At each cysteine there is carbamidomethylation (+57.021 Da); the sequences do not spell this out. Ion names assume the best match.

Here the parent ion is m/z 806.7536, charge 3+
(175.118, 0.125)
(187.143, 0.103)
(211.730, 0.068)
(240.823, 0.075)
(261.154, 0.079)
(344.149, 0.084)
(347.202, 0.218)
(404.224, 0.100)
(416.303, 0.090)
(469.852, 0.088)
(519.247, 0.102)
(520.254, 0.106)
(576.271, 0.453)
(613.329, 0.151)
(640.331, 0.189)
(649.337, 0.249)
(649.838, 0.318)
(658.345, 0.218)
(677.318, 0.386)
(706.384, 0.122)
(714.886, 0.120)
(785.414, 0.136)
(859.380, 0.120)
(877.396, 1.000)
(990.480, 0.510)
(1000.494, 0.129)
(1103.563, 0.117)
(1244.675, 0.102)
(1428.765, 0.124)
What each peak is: 175.118 -> y1, 347.202 -> y3, 519.247 -> y5, 576.271 -> y6, 613.329 -> b5, 649.337 -> b12-H2O++, 649.838 -> b12-H2O++ 13C, 658.345 -> b12++, 677.318 -> y7, 714.886 -> b13++, 785.414 -> b7, 859.380 -> y9-H2O, 877.396 -> y9, 990.480 -> y10, 1000.494 -> b9, 1103.563 -> y11, 1428.765 -> b13
Candidate: IRDLDTASQTLTLIAETGGDATR
Match confidence: 99%
PTMs: none
Theoretical neutral mass: 2417.2398 Da
Mass error: -0.3 ppm
Backbone bonds with an ion: 11 of 22
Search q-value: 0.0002
Protein match: LpqG protein (MSMEG_6109, A0R592)
Position in protein: 134-156
Neutral mass: 2417.239 Da
Residues whose order the peaks leave open: I1-D5, T6-A7, S8-Q9, T10-T12, A15-E16, G19-D20, A21-T22

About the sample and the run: The biological material was derived from Mycolicibacterium smegmatis. The sample: material: cells; genotype: wild type (untagged); time: stationary phase (24 h); medium: Middlebrook 7H9 with 0.2% glycerol and 0.05% Tween 80; extract: anti-FLAG immunoprecipitation eluate. Protein cleavage by trypsin. Mass spectrometer: Orbitrap Fusion Lumos. Fragmentation method: HCD.